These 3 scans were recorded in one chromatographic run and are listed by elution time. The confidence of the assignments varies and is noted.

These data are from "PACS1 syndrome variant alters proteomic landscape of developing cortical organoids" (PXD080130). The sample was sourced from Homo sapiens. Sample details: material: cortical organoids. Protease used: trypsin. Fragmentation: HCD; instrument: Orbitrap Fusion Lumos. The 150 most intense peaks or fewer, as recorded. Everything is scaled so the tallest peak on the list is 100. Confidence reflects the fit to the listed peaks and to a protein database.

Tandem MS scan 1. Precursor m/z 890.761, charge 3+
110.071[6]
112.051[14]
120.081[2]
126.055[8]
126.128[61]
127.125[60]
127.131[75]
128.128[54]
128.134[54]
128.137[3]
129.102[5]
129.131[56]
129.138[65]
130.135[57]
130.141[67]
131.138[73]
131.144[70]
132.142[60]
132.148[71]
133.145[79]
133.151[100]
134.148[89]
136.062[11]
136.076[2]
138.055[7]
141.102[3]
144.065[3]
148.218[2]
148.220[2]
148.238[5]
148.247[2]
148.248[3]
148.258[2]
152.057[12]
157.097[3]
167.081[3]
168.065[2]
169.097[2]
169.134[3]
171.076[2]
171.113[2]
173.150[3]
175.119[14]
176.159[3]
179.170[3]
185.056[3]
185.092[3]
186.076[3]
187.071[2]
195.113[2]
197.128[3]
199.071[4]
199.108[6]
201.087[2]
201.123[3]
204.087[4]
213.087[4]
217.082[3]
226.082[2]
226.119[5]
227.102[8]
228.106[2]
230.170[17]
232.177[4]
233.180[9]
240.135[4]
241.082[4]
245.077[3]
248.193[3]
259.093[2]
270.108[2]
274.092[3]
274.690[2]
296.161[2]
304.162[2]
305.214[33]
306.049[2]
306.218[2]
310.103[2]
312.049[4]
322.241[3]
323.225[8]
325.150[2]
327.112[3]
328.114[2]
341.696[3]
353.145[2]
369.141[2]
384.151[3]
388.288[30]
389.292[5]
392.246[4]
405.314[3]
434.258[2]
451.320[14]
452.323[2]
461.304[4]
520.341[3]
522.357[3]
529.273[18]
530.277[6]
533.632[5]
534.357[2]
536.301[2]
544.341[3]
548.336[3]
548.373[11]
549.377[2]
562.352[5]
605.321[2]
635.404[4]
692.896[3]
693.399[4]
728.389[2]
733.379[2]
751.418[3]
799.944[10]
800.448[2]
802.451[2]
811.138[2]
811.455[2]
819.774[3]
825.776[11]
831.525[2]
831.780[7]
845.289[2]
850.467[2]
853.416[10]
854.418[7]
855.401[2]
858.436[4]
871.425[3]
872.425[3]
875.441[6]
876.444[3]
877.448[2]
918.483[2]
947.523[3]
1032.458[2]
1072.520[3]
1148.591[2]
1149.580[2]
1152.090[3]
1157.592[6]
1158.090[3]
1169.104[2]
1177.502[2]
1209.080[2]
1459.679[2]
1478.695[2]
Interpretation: [+304.2071]-SGSS[+79.9663]QELDVK[+304.2071]PSAS[+79.9663]PQER - 70%; else [+304.2071]-SGSS[+79.9663]QELDVK[+304.2071]PS[+79.9663]ASPQER - 15%; else none of these - 15%
Fragment ions (top candidate): {"126.13": "reporter ion", "127.13": "reporter ion", "127.13": "reporter ion", "128.13": "reporter ion", "128.13": "reporter ion", "128.14": "reporter ion", "129.13": "reporter ion", "129.14": "reporter ion", "130.14": "reporter ion", "130.14": "reporter ion", "131.14": "reporter ion", "131.14": "reporter ion", "132.14": "reporter ion", "132.15": "reporter ion", "133.15": "reporter ion", "133.15": "reporter ion", "134.15": "reporter ion", "175.12": "y1", "304.16": "y2", "305.21": "whole tag", "306.22": "whole tag M+1", "392.25": "b1", "529.27": "y4", "530.28": "y4 M+1", "536.30": "b3", "605.32": "b4-H3PO4", "692.90": "y10-H3PO4²⁺", "693.40": "y10-H3PO4²⁺ M+1", "733.38": "b5-H3PO4", "811.46": "b10-H3PO4²⁺", "853.42": "y8-H3PO4", "854.42": "y8-H3PO4 M+1"}

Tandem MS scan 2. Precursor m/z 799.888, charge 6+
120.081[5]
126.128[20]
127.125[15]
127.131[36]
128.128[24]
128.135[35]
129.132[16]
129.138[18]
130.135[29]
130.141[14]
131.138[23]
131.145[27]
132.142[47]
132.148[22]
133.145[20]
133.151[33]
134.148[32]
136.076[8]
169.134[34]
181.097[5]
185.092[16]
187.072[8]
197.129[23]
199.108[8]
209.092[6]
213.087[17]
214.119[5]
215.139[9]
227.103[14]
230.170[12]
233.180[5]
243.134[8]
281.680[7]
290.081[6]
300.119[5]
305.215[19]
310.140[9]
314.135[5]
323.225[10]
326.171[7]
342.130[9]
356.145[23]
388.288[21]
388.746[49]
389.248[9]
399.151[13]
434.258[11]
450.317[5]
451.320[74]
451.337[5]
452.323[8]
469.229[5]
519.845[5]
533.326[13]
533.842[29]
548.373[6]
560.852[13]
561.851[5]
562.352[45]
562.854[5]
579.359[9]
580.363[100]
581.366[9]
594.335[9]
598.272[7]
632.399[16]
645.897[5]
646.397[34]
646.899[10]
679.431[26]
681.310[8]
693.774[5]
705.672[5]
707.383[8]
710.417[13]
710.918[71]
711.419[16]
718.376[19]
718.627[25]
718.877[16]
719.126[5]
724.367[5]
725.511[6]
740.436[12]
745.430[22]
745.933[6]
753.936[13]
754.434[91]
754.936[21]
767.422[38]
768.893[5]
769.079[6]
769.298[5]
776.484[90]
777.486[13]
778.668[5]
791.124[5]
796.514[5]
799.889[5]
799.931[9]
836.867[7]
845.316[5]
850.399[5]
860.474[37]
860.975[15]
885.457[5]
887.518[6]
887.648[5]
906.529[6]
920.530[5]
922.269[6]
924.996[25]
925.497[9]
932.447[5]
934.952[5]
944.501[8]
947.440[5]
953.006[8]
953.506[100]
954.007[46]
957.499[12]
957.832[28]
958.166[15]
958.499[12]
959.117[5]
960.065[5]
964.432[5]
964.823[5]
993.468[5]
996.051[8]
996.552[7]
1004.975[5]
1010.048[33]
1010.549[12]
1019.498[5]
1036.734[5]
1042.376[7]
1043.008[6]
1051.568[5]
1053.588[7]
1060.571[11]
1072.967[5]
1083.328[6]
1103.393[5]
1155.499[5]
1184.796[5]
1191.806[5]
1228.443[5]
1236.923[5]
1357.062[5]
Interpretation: [+304.2071]-EVTK[+304.2071]GPAESPDEGITTTEGEGEC[+57.0215]EQT[+79.9663]PEELEPVEK[+304.2071] - 65%; else [+304.2071]-EVTK[+304.2071]GPAESPDEGITTT[+79.9663]EGEGEC[+57.0215]EQTPEELEPVEK[+304.2071] - 10%; else [+304.2071]-EVTK[+304.2071]GPAESPDEGITT[+79.9663]TEGEGEC[+57.0215]EQTPEELEPVEK[+304.2071] - 10%; else none of these - 15%
Fragment ions (top candidate): {"126.13": "reporter ion", "127.13": "reporter ion", "127.13": "reporter ion", "128.13": "reporter ion", "128.14": "reporter ion", "129.13": "reporter ion", "129.14": "reporter ion", "130.14": "reporter ion", "130.14": "reporter ion", "131.14": "reporter ion", "131.15": "reporter ion", "132.14": "reporter ion", "132.15": "reporter ion", "133.15": "reporter ion", "133.15": "reporter ion", "134.15": "reporter ion", "169.13": "PV-CO internal", "185.09": "SP internal", "187.07": "EG internal", "197.13": "PV internal", "199.11": "PE-CO internal", "209.09": "PE-H2O internal", "213.09": "PD internal", "215.14": "IT internal", "227.10": "PE internal", "243.13": "EL internal", "281.68": "y2-H2O²⁺", "290.08": "EC[+57.0215] internal", "300.12": "SPD internal", "305.22": "whole tag", "314.14": "ESP internal", "326.17": "EPV internal", "342.13": "PDE internal", "356.15": "PEE internal", "388.75": "y4²⁺", "389.25": "y4²⁺ M+1", "399.15": "PDEG internal", "434.26": "b1", "451.32": "y1", "452.32": "y1 M+1", "469.23": "PEEL internal", "533.33": "b2", "533.84": "b4²⁺", "562.35": "b5²⁺", "562.85": "b5²⁺ M+1", "580.36": "y2", "581.37": "y2 M+1", "598.27": "PEELE internal", "646.40": "b7²⁺", "646.90": "b7²⁺ M+1", "679.43": "y3", "710.92": "b8²⁺", "711.42": "b8²⁺ M+1", "745.43": "b9-H2O²⁺", "745.93": "b9-H2O²⁺ M+1", "754.43": "b9²⁺", "754.94": "b9²⁺ M+1", "776.48": "y4", "777.49": "y4 M+1", "799.89": "parent⁶⁺", "860.47": "b11²⁺", "860.98": "b11²⁺ M+1", "887.52": "y5-H2O", "925.00": "b12²⁺", "925.50": "b12²⁺ M+1", "944.50": "b13-H2O²⁺", "953.51": "b13²⁺", "954.01": "b13²⁺ M+1", "1010.05": "b14²⁺", "1010.55": "b14²⁺ M+1", "1051.57": "b15-H2O²⁺", "1060.57": "b15²⁺"}

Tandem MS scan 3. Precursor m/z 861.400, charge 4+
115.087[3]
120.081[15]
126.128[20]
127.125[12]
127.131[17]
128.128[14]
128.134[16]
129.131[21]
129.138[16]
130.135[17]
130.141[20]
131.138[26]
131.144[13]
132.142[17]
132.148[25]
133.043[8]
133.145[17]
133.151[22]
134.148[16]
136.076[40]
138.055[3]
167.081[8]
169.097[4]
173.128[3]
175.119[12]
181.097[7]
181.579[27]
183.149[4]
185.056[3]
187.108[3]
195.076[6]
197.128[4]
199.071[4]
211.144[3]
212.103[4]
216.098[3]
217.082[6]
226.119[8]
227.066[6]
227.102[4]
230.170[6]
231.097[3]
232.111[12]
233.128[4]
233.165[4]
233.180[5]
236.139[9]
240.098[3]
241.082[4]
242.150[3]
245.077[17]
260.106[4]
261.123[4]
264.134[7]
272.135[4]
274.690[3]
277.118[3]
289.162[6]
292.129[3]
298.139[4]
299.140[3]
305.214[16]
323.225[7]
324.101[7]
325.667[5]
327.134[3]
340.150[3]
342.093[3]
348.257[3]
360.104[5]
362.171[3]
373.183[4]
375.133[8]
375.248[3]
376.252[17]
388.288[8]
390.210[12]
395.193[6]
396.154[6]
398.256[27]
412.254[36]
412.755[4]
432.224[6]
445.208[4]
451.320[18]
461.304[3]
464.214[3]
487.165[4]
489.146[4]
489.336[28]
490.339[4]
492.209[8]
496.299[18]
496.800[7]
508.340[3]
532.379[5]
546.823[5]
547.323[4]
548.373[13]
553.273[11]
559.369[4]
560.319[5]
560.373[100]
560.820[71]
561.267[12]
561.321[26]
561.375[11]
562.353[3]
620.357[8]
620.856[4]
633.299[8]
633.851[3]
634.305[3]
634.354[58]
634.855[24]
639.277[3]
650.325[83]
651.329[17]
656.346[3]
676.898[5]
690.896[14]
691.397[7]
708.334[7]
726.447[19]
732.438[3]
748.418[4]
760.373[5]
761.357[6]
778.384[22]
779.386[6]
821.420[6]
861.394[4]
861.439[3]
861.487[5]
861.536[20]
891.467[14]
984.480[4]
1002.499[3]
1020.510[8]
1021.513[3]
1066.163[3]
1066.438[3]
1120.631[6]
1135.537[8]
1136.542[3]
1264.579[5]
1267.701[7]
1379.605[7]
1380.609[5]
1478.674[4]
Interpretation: [+304.2071]-ALAPS[+79.9663]PPAEFIYYC[+57.0215]VDEDELQPYTNR - 99%
Fragment ions: {"120.08": "Imm-F", "126.13": "reporter ion", "127.13": "reporter ion", "127.13": "reporter ion", "128.13": "reporter ion", "128.13": "reporter ion", "129.13": "reporter ion", "129.14": "reporter ion", "130.14": "reporter ion", "130.14": "reporter ion", "131.14": "reporter ion", "131.14": "reporter ion", "132.14": "reporter ion", "132.15": "reporter ion", "133.04": "Imm-C(cam)", "133.15": "reporter ion", "133.15": "reporter ion", "134.15": "reporter ion", "136.08": "Imm-Y", "169.10": "AP internal", "175.12": "y1", "216.10": "TN internal", "217.08": "DE-CO internal", "226.12": "QP internal", "227.07": "DE-H2O internal", "232.11": "C[+57.0215]V-CO internal", "233.13": "PY-CO internal", "242.15": "LQ internal", "245.08": "DE internal", "260.11": "C[+57.0215]V internal", "261.12": "PY internal", "272.14": "y2-NH3", "277.12": "EF internal", "289.16": "y2", "298.14": "PAE internal", "299.14": "YY-CO internal", "305.21": "whole tag", "324.10": "YC[+57.0215] internal", "325.67": "y5²⁺", "327.13": "YY internal", "342.09": "DED-H2O internal", "348.26": "a1", "360.10": "DED internal", "362.17": "PYT internal", "373.18": "y3-NH3", "375.13": "C[+57.0215]VD internal", "376.25": "b1", "390.21": "y3", "395.19": "PPAE internal", "445.21": "PAEF internal", "487.17": "YYC[+57.0215] internal", "489.15": "DEDE internal", "489.34": "b2", "490.34": "b2 M+1", "532.38": "a3", "553.27": "y4", "560.37": "b3", "633.30": "y5-NH3", "634.31": "y5-NH3 M+1", "650.33": "y5", "651.33": "y5 M+1", "726.45": "b5-H3PO4", "760.37": "y6-H2O", "761.36": "y6-NH3", "778.38": "y6", "779.39": "y6 M+1", "891.47": "y7", "1002.50": "y8-H2O", "1020.51": "y8", "1021.51": "y8 M+1", "1120.63": "b9-H3PO4", "1135.54": "y9", "1136.54": "y9 M+1", "1264.58": "y10", "1267.70": "b10-H3PO4", "1379.61": "y11", "1380.61": "y11 M+1", "1478.67": "y12"}